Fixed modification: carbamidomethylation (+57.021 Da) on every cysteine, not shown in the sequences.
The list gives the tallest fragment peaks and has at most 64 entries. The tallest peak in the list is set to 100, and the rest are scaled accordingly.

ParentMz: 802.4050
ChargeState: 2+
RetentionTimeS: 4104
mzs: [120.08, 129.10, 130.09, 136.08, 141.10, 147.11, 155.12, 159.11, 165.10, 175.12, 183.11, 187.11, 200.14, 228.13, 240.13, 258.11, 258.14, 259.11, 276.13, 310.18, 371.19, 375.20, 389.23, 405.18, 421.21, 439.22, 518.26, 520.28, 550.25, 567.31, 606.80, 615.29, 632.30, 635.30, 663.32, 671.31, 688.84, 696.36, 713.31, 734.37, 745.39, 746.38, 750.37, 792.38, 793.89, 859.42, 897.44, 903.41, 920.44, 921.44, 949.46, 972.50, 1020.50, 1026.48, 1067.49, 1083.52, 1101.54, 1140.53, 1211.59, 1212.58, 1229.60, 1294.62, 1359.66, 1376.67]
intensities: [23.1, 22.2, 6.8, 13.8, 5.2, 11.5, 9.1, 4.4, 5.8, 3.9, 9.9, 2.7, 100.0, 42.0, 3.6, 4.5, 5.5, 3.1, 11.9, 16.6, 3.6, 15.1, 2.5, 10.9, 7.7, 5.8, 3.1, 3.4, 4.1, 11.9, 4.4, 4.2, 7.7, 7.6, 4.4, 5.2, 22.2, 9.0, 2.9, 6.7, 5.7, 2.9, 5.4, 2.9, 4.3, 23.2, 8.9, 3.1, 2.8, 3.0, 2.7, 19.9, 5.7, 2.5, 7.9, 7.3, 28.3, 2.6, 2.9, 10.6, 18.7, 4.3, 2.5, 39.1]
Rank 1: NIFQEIYEKEYK
Estimated probability: 99%
Modified residues: none; Formula: C75H110N16O23; Monoisotopic mass: 1602.7930 Da; Error: +1.5 ppm; Intensity explained: 77%; Backbone bonds with an ion: 10 of 11; Taxon: Nasonia vitripennis; Measured neutral mass: 1602.795 Da; Order taken from the database: N1-I2
What each peak is: 120.08 [immonium F], 129.10 [y1-H2O], 130.09 [y1-NH3], 136.08 [immonium Y], 147.11 [y1], 200.14 [a2], 228.13 [b2], 240.13 [EK-H2O internal], 258.11 [QE internal], 258.14 [EK internal], 310.18 [y2], 371.19 [QEI internal], 375.20 [b3], 405.18 [FQE internal], 421.21 [y3-H2O], 439.22 [y3], 518.26 [IFQE internal], 550.25 [YEKE internal], 567.31 [y4], 606.80 [y9-NH3 2+], 632.30 [b5], 688.84 [y10 2+], 696.36 [y5], 745.39 [b6], 793.89 [p-NH3 2+], 859.42 [y6], 972.50 [y7], 1101.54 [y8], 1211.59 [y9-H2O], 1212.58 [y9-NH3], 1229.60 [y9], 1294.62 [b10], 1376.67 [y10]

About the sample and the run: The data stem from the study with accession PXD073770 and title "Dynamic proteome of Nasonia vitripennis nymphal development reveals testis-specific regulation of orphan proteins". Sample: Nasonia vitripennis. Protease for the digest: trypsin. Data were collected on Q Exactive HF.